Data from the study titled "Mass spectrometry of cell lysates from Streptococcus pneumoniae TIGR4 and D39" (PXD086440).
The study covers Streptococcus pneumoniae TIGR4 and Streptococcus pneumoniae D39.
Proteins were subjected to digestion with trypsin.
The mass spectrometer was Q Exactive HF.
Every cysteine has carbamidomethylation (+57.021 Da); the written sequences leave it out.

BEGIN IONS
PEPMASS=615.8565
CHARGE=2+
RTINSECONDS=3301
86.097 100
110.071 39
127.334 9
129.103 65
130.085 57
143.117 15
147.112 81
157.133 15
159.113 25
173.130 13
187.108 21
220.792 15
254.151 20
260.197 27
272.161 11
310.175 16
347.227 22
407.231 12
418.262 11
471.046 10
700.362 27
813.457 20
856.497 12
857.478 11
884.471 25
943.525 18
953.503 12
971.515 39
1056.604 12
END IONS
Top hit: ALREETLASLK, probability 0.99
PTMs: none
Elemental formula: C53H95N15O18
Calculated monoisotopic mass: 1229.6980 Da
Explained intensity: 74%
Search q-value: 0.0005
Protein's organism: Streptococcus pneumoniae
Neutral mass: 1229.698 Da
Order taken from the database: A1-T6
Fragment annotation:
m/z 147.112: y1 +K
m/z 260.197: y2 +L
m/z 347.227: y3 +S
m/z 418.262: y4 +A
m/z 700.362: b6
m/z 813.457: b7 +L
m/z 407.231: b7²⁺
m/z 884.471: b8 +A
m/z 971.515: b9 +S
m/z 129.103: y1-H2O
m/z 130.085: y1-NH3
m/z 953.503: b9-H2O
m/z 157.133: a2
m/z 943.525: a9
m/z 254.151: int(LAS-H2O)
m/z 272.161: int(LAS)
m/z 86.097: imm L/I